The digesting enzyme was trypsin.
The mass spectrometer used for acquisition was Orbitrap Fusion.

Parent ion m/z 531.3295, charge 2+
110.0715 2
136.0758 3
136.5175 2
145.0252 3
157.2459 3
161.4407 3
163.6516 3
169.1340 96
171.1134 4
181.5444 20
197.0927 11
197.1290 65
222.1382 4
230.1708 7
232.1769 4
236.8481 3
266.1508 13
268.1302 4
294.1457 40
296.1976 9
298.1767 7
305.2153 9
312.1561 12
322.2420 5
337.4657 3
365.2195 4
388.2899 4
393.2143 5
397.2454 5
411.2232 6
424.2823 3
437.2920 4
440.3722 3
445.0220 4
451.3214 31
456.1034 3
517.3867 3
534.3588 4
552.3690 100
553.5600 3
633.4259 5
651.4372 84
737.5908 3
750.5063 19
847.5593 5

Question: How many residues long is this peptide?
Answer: Residue count: 7.

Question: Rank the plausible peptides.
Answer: {"[+42.0106]-ATPVVTK[+304.2071]": "99%"}

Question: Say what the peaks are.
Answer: int(PV-CO) at 169.1340 | b2-H2O+ at 197.0927 | int(PV) at 197.1290 | b3-H2O+ at 294.1457 | int(PVV) at 296.1976 | int(TPV) at 298.1767 | tag ion at 305.2153 | b3+ at 312.1561 | b4-H2O+ at 393.2143 | int(TPVV) at 397.2454 | b4+ at 411.2232 | y5++ at 424.2823 | y1+ at 451.3214 | y2-H2O+ at 534.3588 | y2+ at 552.3690 | y3-H2O+ at 633.4259 | y3+ at 651.4372 | y4+ at 750.5063 | y5+ at 847.5593

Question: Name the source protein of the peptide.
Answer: Katanin p80 WD40 repeat-containing subunit B1 (Katnb1, Q8BG40), residues 2 to 8.

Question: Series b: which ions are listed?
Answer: b3 and b4.

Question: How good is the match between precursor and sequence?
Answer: The deviation from the calculated m/z of 531.3299 is -0.8 ppm.

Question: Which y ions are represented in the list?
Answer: y1, y2, y3, y4 and y5.